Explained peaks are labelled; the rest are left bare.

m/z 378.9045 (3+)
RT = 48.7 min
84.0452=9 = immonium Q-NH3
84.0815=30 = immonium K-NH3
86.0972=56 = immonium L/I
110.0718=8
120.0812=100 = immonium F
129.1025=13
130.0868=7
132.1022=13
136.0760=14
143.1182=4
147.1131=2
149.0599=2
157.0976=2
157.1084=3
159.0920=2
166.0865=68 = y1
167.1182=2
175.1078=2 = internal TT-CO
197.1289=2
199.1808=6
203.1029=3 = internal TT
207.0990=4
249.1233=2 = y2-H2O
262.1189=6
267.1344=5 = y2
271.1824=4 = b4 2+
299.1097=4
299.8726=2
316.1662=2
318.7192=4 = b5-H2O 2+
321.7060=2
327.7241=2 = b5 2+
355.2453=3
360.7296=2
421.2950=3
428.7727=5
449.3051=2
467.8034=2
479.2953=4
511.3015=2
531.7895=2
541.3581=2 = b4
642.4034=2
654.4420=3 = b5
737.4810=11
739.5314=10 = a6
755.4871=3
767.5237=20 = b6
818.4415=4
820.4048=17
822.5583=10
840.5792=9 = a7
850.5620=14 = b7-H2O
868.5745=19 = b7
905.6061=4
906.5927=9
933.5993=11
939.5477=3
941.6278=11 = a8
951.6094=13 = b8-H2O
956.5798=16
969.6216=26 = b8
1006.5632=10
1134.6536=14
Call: RQKKLLTTF (0.99)
Calculated mass: 1133.6921 Da
Precursor mass error: -0.4 ppm
Share of listed intensity explained: 63%
Backbone bonds with an ion: 5 of 8
Protein: Terminal uridylyltransferase 4 (TUT4, Q5TAX3)
Organism: Homo sapiens
Observed mass: 1133.692 Da
Order not shown by the fragments: R1-K4

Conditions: The origin of the sample is Homo sapiens. Experimental condition: material: ovarian tumor tissue; clinical group: high-grade serous ovarian carcinoma; extract: MHC class I immunoprecipitated peptides (W6/32). Was there a digestion step? No, the peptides were measured without protease treatment. Spectrometer: Q Exactive HF.